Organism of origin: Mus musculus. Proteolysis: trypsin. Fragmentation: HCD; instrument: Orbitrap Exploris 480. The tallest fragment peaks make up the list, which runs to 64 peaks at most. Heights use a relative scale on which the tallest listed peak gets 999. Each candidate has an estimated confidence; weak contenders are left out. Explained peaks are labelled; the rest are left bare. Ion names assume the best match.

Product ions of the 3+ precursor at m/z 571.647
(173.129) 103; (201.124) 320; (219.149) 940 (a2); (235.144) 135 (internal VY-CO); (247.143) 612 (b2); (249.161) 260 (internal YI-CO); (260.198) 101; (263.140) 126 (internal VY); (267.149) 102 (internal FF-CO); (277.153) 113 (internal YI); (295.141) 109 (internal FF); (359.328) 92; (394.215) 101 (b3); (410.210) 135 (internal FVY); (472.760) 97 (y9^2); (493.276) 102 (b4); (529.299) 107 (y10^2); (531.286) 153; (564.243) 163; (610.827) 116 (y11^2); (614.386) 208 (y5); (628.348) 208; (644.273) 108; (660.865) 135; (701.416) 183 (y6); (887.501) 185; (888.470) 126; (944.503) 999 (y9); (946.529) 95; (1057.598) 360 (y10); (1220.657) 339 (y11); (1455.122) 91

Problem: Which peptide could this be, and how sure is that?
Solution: VFFVYIGGESPLKEK - 0.99

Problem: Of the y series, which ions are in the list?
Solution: y5, y6, y9, y10 and y11.

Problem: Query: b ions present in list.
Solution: b2, b3 and b4.

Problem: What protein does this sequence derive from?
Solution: Protein disulfide-isomerase TMX3 (Tmx3, Q8BXZ1), residues 155 to 169.